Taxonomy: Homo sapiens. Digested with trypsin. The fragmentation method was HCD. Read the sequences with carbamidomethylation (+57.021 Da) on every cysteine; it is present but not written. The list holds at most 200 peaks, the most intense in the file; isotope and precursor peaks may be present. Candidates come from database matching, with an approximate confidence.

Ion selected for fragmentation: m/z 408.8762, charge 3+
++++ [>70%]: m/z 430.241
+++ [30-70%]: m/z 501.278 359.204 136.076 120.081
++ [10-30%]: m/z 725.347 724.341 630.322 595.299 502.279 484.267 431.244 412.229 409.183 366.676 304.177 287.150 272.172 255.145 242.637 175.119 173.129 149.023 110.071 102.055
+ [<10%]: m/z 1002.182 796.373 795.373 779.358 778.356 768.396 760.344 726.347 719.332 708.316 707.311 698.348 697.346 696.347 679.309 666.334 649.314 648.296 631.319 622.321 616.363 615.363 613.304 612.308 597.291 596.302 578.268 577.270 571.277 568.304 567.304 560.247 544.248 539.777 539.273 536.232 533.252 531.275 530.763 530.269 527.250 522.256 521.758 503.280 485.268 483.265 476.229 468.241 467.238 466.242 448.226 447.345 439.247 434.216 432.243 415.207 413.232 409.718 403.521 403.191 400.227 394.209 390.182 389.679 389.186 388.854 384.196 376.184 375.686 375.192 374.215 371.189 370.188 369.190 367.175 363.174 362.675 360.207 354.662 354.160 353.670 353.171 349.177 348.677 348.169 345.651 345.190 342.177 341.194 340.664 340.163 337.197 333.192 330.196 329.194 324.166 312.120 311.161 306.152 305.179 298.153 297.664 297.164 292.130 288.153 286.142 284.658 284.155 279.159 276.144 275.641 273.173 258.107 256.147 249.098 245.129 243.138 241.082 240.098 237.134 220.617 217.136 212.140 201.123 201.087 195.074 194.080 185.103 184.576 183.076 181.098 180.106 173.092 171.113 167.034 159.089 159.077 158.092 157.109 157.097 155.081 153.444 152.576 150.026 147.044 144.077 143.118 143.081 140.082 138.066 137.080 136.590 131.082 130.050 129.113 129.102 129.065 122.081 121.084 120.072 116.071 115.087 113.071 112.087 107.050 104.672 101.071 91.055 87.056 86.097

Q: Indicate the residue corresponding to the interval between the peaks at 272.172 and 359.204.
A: The separation is 87.032, consistent with serine (S) at residue mass 87.032.

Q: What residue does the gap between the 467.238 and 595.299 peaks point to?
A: Subtraction gives 128.061, which matches the residue mass of glutamine (Q) (128.059).

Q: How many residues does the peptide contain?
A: Its length is 10 residues.

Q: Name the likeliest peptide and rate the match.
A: FRYQEAASPR
Match confidence: almost certain, 99%

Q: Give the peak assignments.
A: Q immonium (101.071); E immonium (102.055); R-NH3 immonium (112.087); internal-AA-CO (115.087); F immonium (120.081); F immonium isotope (121.084); R immonium (129.113); internal-AS-CO (131.082); Y immonium (136.076); y2++ (136.590); Y immonium isotope (137.080); internal-AA (143.081); b2-NH3++ (144.077); y1-H2O (157.109); y1-NH3 (158.092); internal-AS (159.077); internal-EA-CO (173.092); y1 (175.119); y3++ (180.106); internal-EA-H2O (183.076); internal-EA (201.087); internal-QE-H2O (240.098); y2-NH3 (255.145); y2-NH3 isotope (256.147); internal-QE (258.107); y2 (272.172); y2 isotope (273.173); b2-NH3 (287.150); b2-NH3 isotope (288.153); internal-YQ (292.130); b4++ (298.153); b2 (304.177); b2 isotope (305.179); y3-H2O (341.194); y3-NH3 (342.177); b5-H2O++ (353.670); b5-NH3++ (354.160); b5-NH3++ isotope (354.662); y3 (359.204); y3 isotope (360.207); b5++ (362.675); b5++ isotope (363.174); b6-H2O++ (389.186); b6-NH3++ (389.679); b6-NH3++ isotope (390.182); y4-H2O (412.229); y4-H2O isotope (413.232); y4 (430.241); y4 isotope (431.244); y4 2nd isotope (432.243); a3 (439.247); b3 (467.238); b3 isotope (468.241); y5-H2O (483.265); y5 (501.278); y5 isotope (502.279); y5 2nd isotope (503.280); y9-H2O++ (530.269); y9-NH3++ (530.763); y9++ (539.273); y9++ isotope (539.777); a4 (567.304); a4 isotope (568.304); internal-RYQE (577.270); b4 (595.299); b4 isotope (596.302); y6-H2O (612.308); y6 (630.322); a5 (696.347); a5 isotope (697.346); a5 2nd isotope (698.348); b5-NH3 (707.311); b5-NH3 isotope (708.316); b5 (724.341); b5 isotope (725.347); b5 2nd isotope (726.347); b6-NH3 (778.356); b6-NH3 isotope (779.358); b6 (795.373); b6 isotope (796.373)

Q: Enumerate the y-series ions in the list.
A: y1, y2, y3, y4, y5, y6 and y9.

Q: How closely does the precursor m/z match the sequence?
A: The error is +1.7 ppm relative to the theoretical m/z of 408.8755.